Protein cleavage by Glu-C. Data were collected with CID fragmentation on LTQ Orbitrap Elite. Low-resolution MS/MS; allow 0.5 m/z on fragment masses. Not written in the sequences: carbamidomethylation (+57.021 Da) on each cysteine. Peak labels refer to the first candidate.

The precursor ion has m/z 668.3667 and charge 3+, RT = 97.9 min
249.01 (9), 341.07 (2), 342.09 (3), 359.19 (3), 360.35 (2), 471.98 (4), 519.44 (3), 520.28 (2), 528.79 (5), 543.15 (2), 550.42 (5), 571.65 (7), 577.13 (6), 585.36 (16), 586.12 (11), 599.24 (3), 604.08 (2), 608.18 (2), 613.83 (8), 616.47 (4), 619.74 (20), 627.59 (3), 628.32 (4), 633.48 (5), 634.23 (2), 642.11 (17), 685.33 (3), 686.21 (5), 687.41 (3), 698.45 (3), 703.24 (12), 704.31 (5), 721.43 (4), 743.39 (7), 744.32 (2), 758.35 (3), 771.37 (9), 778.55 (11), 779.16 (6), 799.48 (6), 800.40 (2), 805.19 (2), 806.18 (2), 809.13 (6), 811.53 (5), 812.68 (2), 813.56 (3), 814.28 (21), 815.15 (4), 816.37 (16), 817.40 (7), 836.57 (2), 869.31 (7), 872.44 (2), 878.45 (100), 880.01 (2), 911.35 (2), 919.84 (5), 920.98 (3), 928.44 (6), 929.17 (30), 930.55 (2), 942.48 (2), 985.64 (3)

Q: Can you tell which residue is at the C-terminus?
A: That is glutamate (E).

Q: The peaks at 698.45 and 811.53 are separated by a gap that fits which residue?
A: Observed 113.08, residue mass 113.08, matched to leucine or isoleucine (L/I).

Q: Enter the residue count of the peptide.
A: 19 residues in total.

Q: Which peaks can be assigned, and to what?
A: y2 +TE at 249.01 | y7 at 721.43 | b7 at 698.45 | b8 +I at 811.53 | b9 +M at 942.48 | b9++ at 471.98 | b12++ +NLL at 642.11 | b15++ +SDA at 778.55 | b16++ +A at 814.28 | b17++ +Q at 878.45 | b18+++ +T at 619.74 | y3-H2O at 359.19 | y7-H2O at 703.24 | y8-H2O at 816.37 | b6 or b11++ at 585.36 | b8 13C at 812.68

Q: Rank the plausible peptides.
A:
1. AIKKGSIIMNLLSDAAQTE (99%)

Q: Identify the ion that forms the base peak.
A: The m/z 878.45 peak is b17++, meaning the first 17 residues (AIKKGSIIMNLLSDAAQ), charge 2+.

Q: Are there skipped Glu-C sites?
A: There are none.